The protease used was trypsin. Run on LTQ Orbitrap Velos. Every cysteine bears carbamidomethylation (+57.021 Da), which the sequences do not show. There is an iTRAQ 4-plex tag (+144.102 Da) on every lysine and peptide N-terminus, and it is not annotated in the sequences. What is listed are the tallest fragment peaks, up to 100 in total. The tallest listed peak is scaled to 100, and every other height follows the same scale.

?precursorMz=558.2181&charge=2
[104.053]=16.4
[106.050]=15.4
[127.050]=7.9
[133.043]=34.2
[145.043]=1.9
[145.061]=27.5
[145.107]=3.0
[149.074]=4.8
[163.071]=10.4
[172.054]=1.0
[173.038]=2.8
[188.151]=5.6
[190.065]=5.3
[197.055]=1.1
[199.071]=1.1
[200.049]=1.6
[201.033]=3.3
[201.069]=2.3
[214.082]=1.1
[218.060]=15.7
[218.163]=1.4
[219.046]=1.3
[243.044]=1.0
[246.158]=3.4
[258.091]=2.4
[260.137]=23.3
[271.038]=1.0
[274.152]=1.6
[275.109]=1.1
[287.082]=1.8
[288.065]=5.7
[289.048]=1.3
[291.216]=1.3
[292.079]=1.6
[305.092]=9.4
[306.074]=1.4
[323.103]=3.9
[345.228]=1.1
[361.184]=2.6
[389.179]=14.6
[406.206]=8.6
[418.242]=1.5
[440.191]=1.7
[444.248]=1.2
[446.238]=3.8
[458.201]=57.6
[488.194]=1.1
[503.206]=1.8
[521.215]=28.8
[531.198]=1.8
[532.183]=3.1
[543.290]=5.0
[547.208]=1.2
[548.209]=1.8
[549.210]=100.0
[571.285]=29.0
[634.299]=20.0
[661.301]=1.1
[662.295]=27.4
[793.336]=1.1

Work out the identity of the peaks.
104.053 (imm. M); 106.050 (y1); 133.043 (imm. C(cam)); 145.061 (y2-H2O); 163.071 (y2); 190.065 (internal-CG-CO); 218.060 (internal-CG); 260.137 (b1); 292.079 (internal-MC); 305.092 (y3-H2O); 323.103 (y3); 361.184 (a2); 389.179 (b2); 521.215 (a3); 531.198 (b3-H2O); 549.210 (b3); 634.299 (a4); 662.295 (b4); 793.336 (b5)

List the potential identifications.
#1 DECLMCGS [99%]

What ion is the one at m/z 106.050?
Peak m/z 106.050 -> y1: the last residue (S), charge 1+.

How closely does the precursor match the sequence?
Calculated m/z 558.2180 implies an error of +0.1 ppm.